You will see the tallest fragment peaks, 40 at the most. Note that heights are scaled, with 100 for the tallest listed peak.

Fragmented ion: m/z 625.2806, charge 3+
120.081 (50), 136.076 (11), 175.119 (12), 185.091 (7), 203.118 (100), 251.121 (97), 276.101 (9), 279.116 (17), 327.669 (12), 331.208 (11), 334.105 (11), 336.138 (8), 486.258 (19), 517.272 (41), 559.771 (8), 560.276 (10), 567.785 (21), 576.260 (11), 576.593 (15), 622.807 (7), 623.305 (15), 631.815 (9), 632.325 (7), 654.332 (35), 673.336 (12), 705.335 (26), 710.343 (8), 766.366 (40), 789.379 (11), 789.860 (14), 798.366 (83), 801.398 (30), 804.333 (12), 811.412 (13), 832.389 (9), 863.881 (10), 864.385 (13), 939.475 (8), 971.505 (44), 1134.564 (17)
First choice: FMGEM[+15.9949]QYGLFHGEGVR (prob. 90%)
Mass error: -4.7 ppm
Intensity explained: 79%
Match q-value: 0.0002
Measured neutral mass: 1872.820 Da
Ion assignments: F immonium (120.08) | Y immonium (136.08) | y(1) (175.12) | a(2) (251.12) | internal M[+15.9949]Q (276.10) | b(2) (279.12) | y(6)²⁺ (327.67) | y(3) (331.21) | internal GEM[+15.9949] (334.11) | b(3) (336.14) | y(9)²⁺ (486.26) | y(5) (517.27) | y(10)²⁺ (567.79) | y(15)³⁺ (576.26) | y(15)³⁺ iso1 (576.59) | y(11)-H2O²⁺ (622.81) | y(11)-NH3²⁺ (623.31) | y(11)²⁺ (631.82) | y(11)²⁺ iso1 (632.33) | y(6) (654.33) | y(12)-CH4SO²⁺ (673.34) | y(12)²⁺ (705.34) | y(14)-CH4SO²⁺ (766.37) | y(14)-NH3²⁺ (789.86) | y(14)²⁺ (798.37) | y(7) (801.40) | y(15)²⁺ (863.88) | y(15)²⁺ iso1 (864.39) | y(9) (971.51) | y(10) (1134.56)

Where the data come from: The sample: run type: standard; material: synthetic tryptic peptide pool. Instrument: Orbitrap Fusion ETD; fragmentation: HCD. The sample consists of synthetic peptides.